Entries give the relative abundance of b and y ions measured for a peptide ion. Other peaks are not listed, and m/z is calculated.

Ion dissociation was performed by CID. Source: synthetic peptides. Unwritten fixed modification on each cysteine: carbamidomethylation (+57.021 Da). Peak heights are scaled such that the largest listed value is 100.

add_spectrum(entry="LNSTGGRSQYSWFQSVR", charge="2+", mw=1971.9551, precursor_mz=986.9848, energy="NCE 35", mz=[361.219, 489.278, 530.257, 576.276, 636.346, 644.309, 669.315, 686.358, 722.360, 742.849, 750.871, 773.390, 779.381, 806.879, 822.426, 829.905, 850.395, 873.421, 899.929, 901.449, 909.458, 930.443, 1064.512, 1072.521, 1151.544, 1200.580, 1287.612, 1337.623, 1484.692, 1612.750, 1699.782, 1798.851], intensity=[11.4, 11.4, 2.3, 2.3, 40.9, 4.5, 6.8, 34.1, 6.8, 6.8, 4.5, 11.4, 20.5, 9.1, 38.6, 27.3, 2.3, 38.6, 4.5, 20.5, 70.5, 6.8, 25.0, 54.5, 20.5, 40.9, 100.0, 36.4, 43.2, 29.5, 9.1, 25.0], ann=["y3+", "y4+", "b6+", "b11++", "y5+", "y10++", "b12++", "b7+", "y11++", "b13++", "y12++", "b8+", "y13++", "b14++", "y6+", "y14++", "b15++", "y15++", "b16++", "b9+", "y7+", "y16++", "b10+", "y8+", "b11+", "y9+", "y10+", "b12+", "b13+", "b14+", "b15+", "b16+"])

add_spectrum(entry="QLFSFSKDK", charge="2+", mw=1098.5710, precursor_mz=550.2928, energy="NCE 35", mz=[242.150, 262.140, 356.187, 389.218, 390.235, 429.721, 476.250, 477.267, 486.263, 623.319, 624.335, 710.351, 711.367, 838.446, 858.436, 953.473, 971.520], intensity=[17.0, 12.0, 4.0, 17.0, 7.0, 17.0, 3.0, 27.0, 8.0, 2.0, 20.0, 1.0, 50.0, 4.0, 100.0, 18.0, 10.0], ann=["b2+", "y2+", "y6++", "b3+", "y3+", "y7++", "b4+", "y4+", "y8++", "b5+", "y5+", "b6+", "y6+", "b7+", "y7+", "b8+", "y8+"])

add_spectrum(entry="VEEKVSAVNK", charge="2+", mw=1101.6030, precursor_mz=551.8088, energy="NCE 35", mz=[229.118, 259.650, 261.156, 358.161, 360.224, 372.200, 373.232, 431.261, 437.753, 478.756, 486.256, 502.275, 518.293, 585.324, 617.362, 672.356, 743.393, 745.457, 842.462, 874.499, 956.505, 1003.542], intensity=[28.9, 2.2, 21.1, 15.6, 24.4, 3.3, 10.0, 14.4, 100.0, 3.3, 14.4, 25.6, 76.7, 28.9, 83.3, 10.0, 11.1, 43.3, 33.3, 67.8, 17.8, 4.4], ann=["b2+", "y5++", "y2+", "b3+", "y3+", "b7++", "y7++", "y4+", "y8++", "b9++", "b4+", "y9++", "y5+", "b5+", "y6+", "b6+", "b7+", "y7+", "b8+", "y8+", "b9+", "y9+"])

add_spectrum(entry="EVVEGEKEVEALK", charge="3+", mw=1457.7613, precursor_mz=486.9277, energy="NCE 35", mz=[229.118, 230.642, 260.197, 280.176, 331.234, 408.745, 460.277, 473.266, 501.777, 559.345, 566.298, 600.293, 615.832, 656.835, 688.388], intensity=[6.0, 1.0, 1.0, 2.0, 3.0, 7.0, 14.0, 2.0, 80.0, 8.0, 100.0, 1.0, 21.0, 1.0, 4.0], ann=["b2+", "y4++", "y2+", "y5++", "y3+", "y7++", "y4+", "y8++", "y9++", "y5+", "y10++", "b11++", "y11++", "b12++", "y6+"])

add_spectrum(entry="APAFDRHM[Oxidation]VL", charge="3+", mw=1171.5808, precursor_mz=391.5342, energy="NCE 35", mz=[132.102, 169.097, 336.187, 467.234, 471.716, 502.753, 521.250, 551.279], intensity=[2.0, 6.0, 6.0, 4.0, 8.0, 100.0, 12.0, 44.0], ann=["y1+", "b2+", "y5++", "y7++", "b8++", "y8++", "b9++", "y9++"])

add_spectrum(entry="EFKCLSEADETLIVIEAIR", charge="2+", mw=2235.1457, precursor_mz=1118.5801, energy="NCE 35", mz=[359.240, 488.283, 514.329, 540.737, 565.244, 578.850, 601.367, 605.258, 671.882, 678.328, 700.435, 712.324, 765.360, 768.866, 813.519, 818.400, 836.462, 874.942, 894.403, 916.477, 926.603, 939.464, 965.440, 974.982, 980.525, 1027.651, 1031.524, 1054.059, 1080.467, 1156.694, 1209.509, 1271.721, 1310.557, 1342.758, 1423.641, 1471.800, 1536.725, 1558.832, 1635.793, 1671.916, 1748.878, 1831.947, 1877.920, 1948.957], intensity=[5.6, 16.7, 5.6, 2.8, 8.3, 2.8, 33.3, 2.8, 8.3, 11.1, 88.9, 5.6, 11.1, 5.6, 44.4, 2.8, 5.6, 5.6, 13.9, 5.6, 33.3, 8.3, 25.0, 13.9, 63.9, 44.4, 8.3, 41.7, 41.7, 80.6, 8.3, 80.6, 13.9, 94.4, 27.8, 55.6, 33.3, 100.0, 19.4, 41.7, 19.4, 58.3, 11.1, 2.8], ann=["y3+", "y4+", "y9++", "b9++", "b4+", "y10++", "y5+", "b10++", "y12++", "b5+", "y6+", "b12++", "b6+", "b13++", "y7+", "b14++", "y15++", "b15++", "b7+", "y16++", "y8+", "b16++", "b8+", "b17++", "y17++", "y9+", "b18++", "y18++", "b9+", "y10+", "b10+", "y11+", "b11+", "y12+", "b12+", "y13+", "b13+", "y14+", "b14+", "y15+", "b15+", "y16+", "b16+", "b17+"])

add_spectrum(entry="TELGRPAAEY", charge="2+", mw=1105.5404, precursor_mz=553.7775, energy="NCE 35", mz=[182.081, 231.098, 311.124, 327.682, 344.182, 363.201, 382.161, 398.719, 401.203, 438.732, 453.198, 463.241, 503.254, 654.357, 706.352, 725.394, 763.373, 796.431, 876.457, 925.474], intensity=[11.0, 49.0, 6.0, 3.0, 11.0, 2.0, 6.0, 2.0, 2.0, 16.0, 3.0, 100.0, 1.0, 2.0, 6.0, 12.0, 42.0, 30.0, 92.0, 36.0], ann=["y1+", "b2+", "y2+", "b6++", "b3+", "b7++", "y3+", "b8++", "b4+", "y8++", "y4+", "b9++", "y9++", "b6+", "y6+", "b7+", "y7+", "b8+", "y8+", "b9+"])

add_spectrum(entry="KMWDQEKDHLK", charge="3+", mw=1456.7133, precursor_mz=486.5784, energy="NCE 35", mz=[147.113, 199.132, 260.197, 320.692, 385.214, 397.256, 409.679, 446.222, 449.243, 473.726, 506.757, 512.283, 531.240, 561.249, 599.796, 640.378, 656.311, 665.316, 769.420, 818.350], intensity=[4.0, 2.0, 6.0, 2.0, 4.0, 11.0, 1.0, 2.0, 12.0, 2.0, 3.0, 4.0, 13.0, 11.0, 42.0, 5.0, 31.0, 100.0, 5.0, 2.0], ann=["y1+", "y3++", "y2+", "y5++", "y6++", "y3+", "b6++", "b3+", "y7++", "b7++", "y8++", "y4+", "b8++", "b4+", "y9++", "y5+", "b10++", "y10++", "y6+", "b6+"])

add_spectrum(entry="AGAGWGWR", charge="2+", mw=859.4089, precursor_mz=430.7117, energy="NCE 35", mz=[129.066, 175.119, 200.103, 257.124, 302.653, 331.164, 361.198, 366.682, 395.193, 418.220, 443.204, 500.225, 604.299, 661.320, 686.305, 732.358, 789.379], intensity=[7.0, 8.0, 12.0, 14.0, 6.0, 1.0, 12.0, 60.0, 19.0, 100.0, 46.0, 5.0, 42.0, 71.0, 4.0, 21.0, 5.0], ann=["b2+", "y1+", "b3+", "b4+", "y4++", "y5++", "y2+", "y6++", "y7++", "y3+", "b5+", "b6+", "y4+", "y5+", "b7+", "y6+", "y7+"])

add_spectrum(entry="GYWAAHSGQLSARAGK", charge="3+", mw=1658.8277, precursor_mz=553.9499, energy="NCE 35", mz=[221.092, 295.174, 351.716, 407.171, 431.272, 444.257, 478.208, 479.712, 487.773, 502.310, 536.254, 579.770, 589.342, 591.821, 627.339, 686.305, 693.339, 702.426, 720.379, 728.858, 757.368, 773.337, 887.506, 958.417, 974.538], intensity=[4.0, 2.0, 3.0, 9.0, 1.0, 2.0, 5.0, 3.0, 6.0, 5.0, 5.0, 1.0, 15.0, 41.0, 41.0, 3.0, 2.0, 7.0, 100.0, 1.0, 4.0, 2.0, 2.0, 4.0, 2.0], ann=["b2+", "y6++", "y7++", "b3+", "y4+", "y9++", "b4+", "b9++", "y10++", "y5+", "b10++", "b11++", "y6+", "y12++", "y13++", "b6+", "b13++", "y7+", "y14++", "b14++", "b15++", "b7+", "y9+", "b9+", "y10+"])

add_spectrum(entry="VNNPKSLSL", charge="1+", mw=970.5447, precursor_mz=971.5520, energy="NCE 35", mz=[328.162, 425.214, 547.345, 553.309, 640.341, 644.398, 753.425, 758.441, 840.457, 872.484], intensity=[1.0, 2.0, 3.0, 9.0, 20.0, 60.0, 100.0, 14.0, 50.0, 3.0], ann=["b3+", "b4+", "y5+", "b5+", "b6+", "y6+", "b7+", "y7+", "b8+", "y8+"])